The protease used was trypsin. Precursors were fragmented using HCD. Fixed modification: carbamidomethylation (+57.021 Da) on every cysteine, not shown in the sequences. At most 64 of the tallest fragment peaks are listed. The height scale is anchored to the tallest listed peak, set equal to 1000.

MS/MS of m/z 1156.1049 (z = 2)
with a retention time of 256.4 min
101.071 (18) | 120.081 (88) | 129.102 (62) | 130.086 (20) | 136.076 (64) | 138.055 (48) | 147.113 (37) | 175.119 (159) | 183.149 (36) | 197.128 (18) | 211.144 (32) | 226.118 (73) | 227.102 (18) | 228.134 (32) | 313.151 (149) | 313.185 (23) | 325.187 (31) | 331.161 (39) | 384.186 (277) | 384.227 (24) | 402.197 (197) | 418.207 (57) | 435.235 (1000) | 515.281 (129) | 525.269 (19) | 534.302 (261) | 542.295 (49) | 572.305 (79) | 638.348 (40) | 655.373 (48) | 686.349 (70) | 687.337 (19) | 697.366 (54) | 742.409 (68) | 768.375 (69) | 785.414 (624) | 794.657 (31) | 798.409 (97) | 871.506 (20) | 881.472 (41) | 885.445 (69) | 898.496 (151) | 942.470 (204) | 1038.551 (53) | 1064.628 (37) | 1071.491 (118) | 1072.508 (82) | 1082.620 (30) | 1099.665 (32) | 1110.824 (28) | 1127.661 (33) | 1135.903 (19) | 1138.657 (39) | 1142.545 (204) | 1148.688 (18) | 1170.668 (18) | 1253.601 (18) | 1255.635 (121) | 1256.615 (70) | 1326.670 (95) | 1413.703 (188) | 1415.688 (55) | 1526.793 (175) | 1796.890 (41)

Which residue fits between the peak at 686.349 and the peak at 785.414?
A difference of 99.065 is observed; it matches valine (V), residue mass 99.068.

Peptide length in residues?
A total of 22 residues.

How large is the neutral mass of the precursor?
The expression (m/z − 1.00728) × 2 evaluates to 2310.195 Da.

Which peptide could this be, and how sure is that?
  [+43.0058]-SLSALGNVISALAEGSTYVPYR - 0.99

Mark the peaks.
136.076: imm(Y)
175.119: y1
197.128: internal VP
226.118: b2-H2O
313.151: b3-H2O
331.161: b3
384.186: b4-H2O
384.227: internal LGNV
402.197: b4
418.207: y3-NH3
435.235: y3
515.281: b5
534.302: y4
572.305: b6
686.349: b7
697.366: y5
785.414: b8
798.409: y6
881.472: b9-NH3
885.445: y7
898.496: b9
942.470: y8
1038.551: b11-H2O
1142.545: y10
1255.635: y11
1326.670: y12
1413.703: y13
1526.793: y14

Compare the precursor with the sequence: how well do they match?
Calc. m/z 1156.1001, error +4.2 ppm.

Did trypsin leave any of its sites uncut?
No missed sites.